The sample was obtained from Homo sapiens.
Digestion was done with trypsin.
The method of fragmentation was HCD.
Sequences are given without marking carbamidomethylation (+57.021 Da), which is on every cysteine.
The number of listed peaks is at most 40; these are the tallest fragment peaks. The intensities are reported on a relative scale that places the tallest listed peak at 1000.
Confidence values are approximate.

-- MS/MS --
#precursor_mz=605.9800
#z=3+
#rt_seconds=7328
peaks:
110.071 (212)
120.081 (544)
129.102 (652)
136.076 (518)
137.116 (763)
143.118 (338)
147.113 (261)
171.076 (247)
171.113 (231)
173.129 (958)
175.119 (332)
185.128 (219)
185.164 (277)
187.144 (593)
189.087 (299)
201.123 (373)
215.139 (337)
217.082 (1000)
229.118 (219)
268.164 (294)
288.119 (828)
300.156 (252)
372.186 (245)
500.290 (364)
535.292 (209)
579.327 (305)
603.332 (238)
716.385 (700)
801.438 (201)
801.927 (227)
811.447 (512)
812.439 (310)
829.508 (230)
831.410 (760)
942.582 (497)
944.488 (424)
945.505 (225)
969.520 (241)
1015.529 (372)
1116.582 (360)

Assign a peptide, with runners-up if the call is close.
TDAVEALTALN[+0.9840]HYQIR
Certainty: very strong, 99%
Not ruled out: none close

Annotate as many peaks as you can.
110.071  Imm-H
136.076  Imm-Y
175.119  y1+
189.087  a2+
217.082  b2+
288.119  b3+
300.156  int(AVE)
579.327  y4+
716.385  y5+
831.410  y6+
944.488  y7+
1015.529  y8+
1116.582  y9+

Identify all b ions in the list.
b2 and b3.